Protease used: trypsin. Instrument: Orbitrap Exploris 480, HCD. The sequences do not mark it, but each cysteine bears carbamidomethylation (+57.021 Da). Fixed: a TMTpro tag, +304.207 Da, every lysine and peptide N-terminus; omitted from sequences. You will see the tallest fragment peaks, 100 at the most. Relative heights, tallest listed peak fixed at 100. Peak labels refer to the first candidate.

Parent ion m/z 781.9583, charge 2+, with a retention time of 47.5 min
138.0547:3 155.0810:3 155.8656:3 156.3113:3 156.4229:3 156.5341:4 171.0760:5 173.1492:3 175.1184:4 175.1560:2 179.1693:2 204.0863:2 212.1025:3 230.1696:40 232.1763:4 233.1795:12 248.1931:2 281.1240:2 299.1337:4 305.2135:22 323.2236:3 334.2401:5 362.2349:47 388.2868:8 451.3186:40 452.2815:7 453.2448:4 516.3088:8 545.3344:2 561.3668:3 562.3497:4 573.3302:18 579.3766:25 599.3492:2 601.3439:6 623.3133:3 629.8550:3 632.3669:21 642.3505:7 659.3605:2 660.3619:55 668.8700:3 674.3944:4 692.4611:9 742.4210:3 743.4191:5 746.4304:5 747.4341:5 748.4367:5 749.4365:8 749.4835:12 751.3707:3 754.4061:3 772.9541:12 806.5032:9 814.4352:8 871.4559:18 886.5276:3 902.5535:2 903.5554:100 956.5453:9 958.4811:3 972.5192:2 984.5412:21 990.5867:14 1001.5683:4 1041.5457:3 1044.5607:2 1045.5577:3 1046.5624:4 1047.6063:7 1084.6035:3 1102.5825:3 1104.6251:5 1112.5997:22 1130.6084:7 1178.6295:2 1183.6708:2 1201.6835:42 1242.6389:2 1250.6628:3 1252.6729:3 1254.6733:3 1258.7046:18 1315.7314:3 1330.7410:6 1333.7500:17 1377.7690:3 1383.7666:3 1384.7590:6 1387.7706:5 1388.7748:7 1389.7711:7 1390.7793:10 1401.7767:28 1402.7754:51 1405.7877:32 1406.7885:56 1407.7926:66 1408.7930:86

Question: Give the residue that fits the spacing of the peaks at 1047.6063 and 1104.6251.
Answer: Difference 57.0188, in line with glycine (G) (residue mass 57.0215).

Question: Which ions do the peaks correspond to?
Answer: y1 (451.3186), y2 (579.3766), y3 (692.4611), y4 (749.4835), y5 (806.5032), y6 (903.5554), y6++ (452.2815), y7 (990.5867), y8 (1047.6063), y9 (1104.6251), y10 (1201.6835), y10++ (601.3439), b1 (362.2349), b3 (516.3088), b4 (573.3302), b5 (660.3619), b7 (814.4352), b8 (871.4559), b9 (984.5412), b10 (1112.5997), y2-H2O (561.3668), y2-NH3 (562.3497), y6-NH3 (886.5276), y10-H2O (1183.6708), b5-H2O (642.3505), a1 (334.2401), a4 (545.3344), a5 (632.3669), a9 (956.5453), a10 (1084.6035), prec-H2O++ (772.9541), internal-PG (155.0810), internal-PGG (212.1025), internal-PGGS (299.1337), internal-PGGLQ (453.2448), intact tag (305.2135)

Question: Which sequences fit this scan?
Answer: GPGGSPGGLQK - 99%

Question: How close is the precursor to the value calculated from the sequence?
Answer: The m/z should be 781.9609 in theory, so the error is -3.4 ppm.

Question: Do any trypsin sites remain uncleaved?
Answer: None present.

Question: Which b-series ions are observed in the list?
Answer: b1, b3, b4, b5, b7, b8, b9 and b10.